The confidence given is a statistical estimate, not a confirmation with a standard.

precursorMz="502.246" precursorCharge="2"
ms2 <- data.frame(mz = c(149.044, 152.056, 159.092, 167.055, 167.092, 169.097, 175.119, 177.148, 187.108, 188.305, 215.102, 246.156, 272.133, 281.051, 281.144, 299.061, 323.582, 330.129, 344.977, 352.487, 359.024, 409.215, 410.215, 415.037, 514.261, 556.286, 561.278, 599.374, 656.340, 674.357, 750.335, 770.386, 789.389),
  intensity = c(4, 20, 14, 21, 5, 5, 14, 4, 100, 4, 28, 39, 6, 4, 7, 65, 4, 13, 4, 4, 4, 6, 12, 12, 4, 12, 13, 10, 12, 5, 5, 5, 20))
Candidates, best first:
1) DVDLPW(diox)AR [85%]
Modifications: dioxidation on W6
Calculated mass: 1002.4771 Da
Matched intensity: 52%
Bond coverage: 5 of 7
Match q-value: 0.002
Organism: Caenorhabditis elegans
Precursor neutral mass: 1002.477 Da
Residues the ladder does not order: D1-V2, P5-W6
Interpreted peaks: [(175.119, "y1 +R"), (246.156, "y2 +A"), (561.278, "y4 +PW(diox)"), (281.144, "y4^2+"), (674.357, "y5 +L"), (789.389, "y6 +D"), (215.102, "b2 +DV"), (330.129, "b3 +D"), (187.108, "a2"), (159.092, "Imm-W")]

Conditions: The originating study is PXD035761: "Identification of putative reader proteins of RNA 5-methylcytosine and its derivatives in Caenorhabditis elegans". Sample: Caenorhabditis elegans. The digesting enzyme was trypsin. For these measurements the instrument was Q Exactive. Where isotope peaks gave a fragment's charge, it was converted to its singly charged m/z.